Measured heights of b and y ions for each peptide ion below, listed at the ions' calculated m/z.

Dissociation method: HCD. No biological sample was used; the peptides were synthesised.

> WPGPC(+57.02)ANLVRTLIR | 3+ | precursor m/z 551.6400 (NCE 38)
175.119 26 y1
284.139 3 b2
288.203 2 y2
341.161 3 b3
379.256 2 y6^2
401.287 2 y3
435.798 2 y7^2
492.819 3 y8^2
502.335 6 y4
528.338 15 y9^2
608.353 24 y10^2
656.880 81 y11^2
685.390 100 y12^2
733.917 80 y13^2

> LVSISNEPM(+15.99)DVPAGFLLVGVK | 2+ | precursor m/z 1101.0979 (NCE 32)
147.113 5 y1
213.160 16 b2
246.181 2 y2
300.192 24 b3
303.203 23 y3
402.271 15 y4
413.276 2 b4
500.308 2 b5
500.813 1 y10^2
515.355 12 y5
614.351 2 b6
628.439 8 y6
729.905 22 y14^2
743.393 14 b7
775.508 3 y7
832.529 10 y8
903.566 3 y9
1000.619 100 y10
1099.687 13 y11
1201.577 3 b11
1214.714 7 y12
1361.750 2 y13
1458.802 37 y14
1587.845 3 y15
1701.888 2 y16
1788.920 3 y17

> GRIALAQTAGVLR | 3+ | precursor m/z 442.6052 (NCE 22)
175.119 4 y1
256.171 2 b5^2
258.169 5 y5^2
288.203 9 y2
291.690 19 b6^2
308.692 8 y6^2
355.719 16 b7^2
372.722 4 y7^2
387.271 6 y3
398.251 11 b4
406.243 19 b8^2
441.761 3 b9^2
444.293 100 y4
470.272 2 b10^2
511.335 30 b5
515.330 55 y5
582.372 44 b6
616.378 56 y6
710.431 24 b7
744.436 5 y7
811.478 5 b8

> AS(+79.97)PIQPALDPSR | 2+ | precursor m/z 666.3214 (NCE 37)
175.119 8 y1
239.043 1 b2
262.151 1 y2
359.204 100 y3
378.206 2 y7^2
474.231 6 y4
587.315 3 y5
658.352 6 y6
755.405 99 y7
883.463 20 y8
996.547 8 y9
1093.600 1 y10

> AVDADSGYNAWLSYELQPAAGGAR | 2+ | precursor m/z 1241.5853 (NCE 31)
175.119 8 y1
246.156 2 y2
286.140 4 b3
303.178 2 y3
360.199 14 y4
431.236 5 y5
472.204 2 b5
599.326 100 y7
727.385 20 y8
840.469 18 y9
893.364 3 b9
964.401 13 b10
969.511 18 y10
1132.575 19 y11
1150.480 4 b11
1219.607 58 y12
1332.691 44 y13
1518.770 31 y14
1589.807 12 y15
1703.850 11 y16

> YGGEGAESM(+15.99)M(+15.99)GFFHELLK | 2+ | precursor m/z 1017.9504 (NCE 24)
147.113 30 y1
260.197 50 y2
278.114 15 b3
373.281 50 y3
407.156 30 b4
502.324 45 y4
535.215 25 b6
639.382 60 y5
664.257 45 b7
750.847 15 y12^2
786.365 35 y13^2
786.451 50 y6
814.876 70 y14^2
831.814 20 b15^2
888.356 70 b16^2
907.908 100 y16^2
936.419 45 y17^2
944.898 90 b17^2
990.541 40 y8
1137.576 30 y9
1249.450 15 b12
1284.612 15 y10
1371.644 85 y11
1396.518 20 b13
1500.686 40 y12
1533.577 15 b14
1628.745 20 y14
1662.620 25 b15
1775.704 15 b16

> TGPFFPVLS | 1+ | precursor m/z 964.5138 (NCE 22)
219.134 2 y2
403.198 4 b4
415.255 100 y4
550.266 62 b5
562.324 18 y5
647.319 8 b6
746.387 34 b7
806.445 16 y7
859.471 70 b8
863.466 1 y8

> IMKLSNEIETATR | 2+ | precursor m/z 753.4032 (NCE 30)
175.119 7 y1
245.132 9 b2
276.167 3 y2
347.204 5 y3
373.227 13 b3
448.251 16 y4
486.311 29 b4
573.343 5 b5
577.294 15 y5
631.341 59 y11^2
690.378 22 y6
696.861 19 y12^2
816.428 2 b7
819.421 14 y7
933.464 25 y8
1020.496 100 y9
1133.580 71 y10
1261.675 22 y11
1392.715 2 y12

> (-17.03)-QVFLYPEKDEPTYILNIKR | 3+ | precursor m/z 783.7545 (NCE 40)
175.119 71 y1
211.108 6 b2
265.674 3 y4^2
303.214 18 y2
322.216 6 y5^2
358.176 100 b3
378.758 2 y6^2
416.298 14 y3
460.290 2 y7^2
471.260 23 b4
530.341 35 y4
559.340 2 y9^2
634.324 2 b5
643.425 52 y5
745.422 5 y12^2
756.509 27 y6
797.377 4 b13^2
809.944 1 y13^2
858.470 4 y14^2
919.572 20 y7
940.002 1 y15^2
1020.620 12 y8
1103.541 2 b9
1117.673 51 y9
1232.583 4 b10
1246.715 14 y10
1361.742 15 y11
1489.837 3 y12
1618.880 2 y13

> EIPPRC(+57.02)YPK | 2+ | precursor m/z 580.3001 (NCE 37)
147.113 10 y1
243.134 7 b2
244.166 20 y2
407.229 2 y3
410.710 12 y6^2
459.237 91 y7^2
515.779 1 y8^2
567.260 2 y4
723.361 7 y5
753.371 1 b6
820.413 47 y6
916.435 3 b7
917.466 100 y7

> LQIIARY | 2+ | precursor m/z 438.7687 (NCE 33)
182.081 4 y1
242.150 38 b2
261.655 2 y4^2
355.234 3 b3
409.219 17 y3
522.303 44 y4
635.388 100 y5
763.446 16 y6

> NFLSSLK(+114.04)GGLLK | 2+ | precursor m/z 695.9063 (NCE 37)
147.113 17 y1
260.197 14 y2
262.119 57 b2
373.281 3 y3
375.203 40 b3
430.302 16 y4
462.235 5 b4
487.324 50 y5
508.809 2 y9^2
565.351 5 y10^2
729.462 34 y6
842.546 15 y7
929.578 35 y8
1016.610 100 y9
1129.694 45 y10

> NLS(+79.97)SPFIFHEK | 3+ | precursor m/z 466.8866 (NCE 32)
147.113 28 y1
207.111 6 y3^2
228.134 18 b2
276.155 23 y2
280.645 10 y4^2
337.187 5 y5^2
413.214 61 y3
459.248 66 y7^2
502.764 9 y8^2
560.283 100 y4
673.367 58 y5
820.435 52 y6
917.488 29 y7

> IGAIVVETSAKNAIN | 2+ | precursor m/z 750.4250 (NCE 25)
133.061 42 y1
171.113 9 b2
242.150 66 b3
246.145 34 y2
317.182 2 y3
355.234 54 b4
431.225 3 y4
454.302 67 b5
523.777 1 y10^2
535.316 4 b11^2
553.371 35 b6
559.320 20 y5
573.312 7 y11^2
592.338 49 b12^2
627.856 100 b13^2
629.854 2 y12^2
630.357 25 y6
682.413 18 b7
684.398 22 b14^2
717.389 33 y7
783.461 10 b8
818.437 44 y8
870.493 5 b9
941.530 6 b10
947.479 67 y9
1046.548 96 y10
1069.625 8 b11
1145.616 57 y11
1183.668 8 b12
1254.705 69 b13
1258.700 4 y12
1367.789 17 b14
1386.759 2 y14